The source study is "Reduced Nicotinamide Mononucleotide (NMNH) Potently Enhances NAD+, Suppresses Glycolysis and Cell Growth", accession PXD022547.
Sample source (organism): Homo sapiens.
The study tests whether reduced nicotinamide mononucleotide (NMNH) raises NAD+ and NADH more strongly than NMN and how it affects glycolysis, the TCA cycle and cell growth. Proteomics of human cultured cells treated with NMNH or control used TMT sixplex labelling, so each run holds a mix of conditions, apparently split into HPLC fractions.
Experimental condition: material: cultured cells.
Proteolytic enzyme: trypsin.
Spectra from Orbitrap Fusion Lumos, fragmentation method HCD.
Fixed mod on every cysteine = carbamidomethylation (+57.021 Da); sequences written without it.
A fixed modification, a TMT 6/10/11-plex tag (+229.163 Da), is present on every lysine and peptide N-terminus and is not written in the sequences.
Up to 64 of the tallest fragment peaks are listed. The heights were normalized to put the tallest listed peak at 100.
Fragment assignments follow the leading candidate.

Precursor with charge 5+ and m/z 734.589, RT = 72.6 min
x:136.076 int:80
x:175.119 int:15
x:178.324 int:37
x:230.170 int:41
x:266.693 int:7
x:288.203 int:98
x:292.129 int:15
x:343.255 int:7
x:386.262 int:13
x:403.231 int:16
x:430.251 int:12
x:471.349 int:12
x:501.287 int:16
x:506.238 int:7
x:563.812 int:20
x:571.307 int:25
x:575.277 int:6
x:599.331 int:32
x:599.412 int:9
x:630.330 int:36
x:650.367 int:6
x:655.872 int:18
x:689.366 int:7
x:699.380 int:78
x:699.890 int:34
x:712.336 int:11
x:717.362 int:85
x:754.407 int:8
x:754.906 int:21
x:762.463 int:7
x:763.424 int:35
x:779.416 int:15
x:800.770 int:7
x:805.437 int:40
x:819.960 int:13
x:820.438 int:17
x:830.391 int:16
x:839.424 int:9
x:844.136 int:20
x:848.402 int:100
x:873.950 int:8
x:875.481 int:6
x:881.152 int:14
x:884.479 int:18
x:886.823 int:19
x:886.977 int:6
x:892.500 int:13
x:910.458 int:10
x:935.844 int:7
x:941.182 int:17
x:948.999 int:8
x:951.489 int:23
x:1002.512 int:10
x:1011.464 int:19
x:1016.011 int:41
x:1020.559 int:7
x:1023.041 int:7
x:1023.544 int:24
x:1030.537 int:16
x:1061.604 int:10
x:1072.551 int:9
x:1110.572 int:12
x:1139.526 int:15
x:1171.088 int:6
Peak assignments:
y1 +R 175.119
y2 +L 288.203
y3 +D 403.231
y5 +GD 575.277
y6 +H 712.336
y8²⁺ +GK 563.812
y9²⁺ +A 599.331
y10²⁺ +L 655.872
y12²⁺ +QS 763.424
y13²⁺ +L 819.960
y14²⁺ +E 884.479
y15²⁺ +E 948.999
y16²⁺ +Y 1030.537
y18³⁺ +IK 844.136
y19³⁺ +Q 886.823
y20³⁺ +Y 941.182
b2 +AE 430.251
b3 +A 501.287
b4 +E 630.330
b5 +S 717.362
b6 +M 848.402
b7 +Y 1011.464
b8 +Q 1139.526
b10²⁺ +IK 805.437
b11²⁺ +Y 886.977
b12²⁺ +E 951.489
b13²⁺ +E 1016.011
b14²⁺ +L 1072.551
y12-H2O²⁺ 754.407
y12-NH3²⁺ 754.906
y14-H2O²⁺ 875.481
b6-H2O 830.391
b16-H2O²⁺ 1171.088
a5 689.366
YQ internal 292.129
IK internal 471.349
KYE internal 650.367
KYEE internal 779.416
Y immonium 136.076
intact tag 230.170
Candidates, best first:
1. AEAESMYQIKYEELQSLAGKHGDDLR | confident, 99%
PTMs: only the fixed ones
Elemental formula: C152[13C]12H261N38[15N]3O51S
Calculated mass: 3667.9124 Da
Intensity explained: 73%
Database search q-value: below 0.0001
Measured neutral mass: 3667.909 Da
Stretches of unproven order: A1-E2, I9-K10, Q15-S16, G19-K20, G22-D23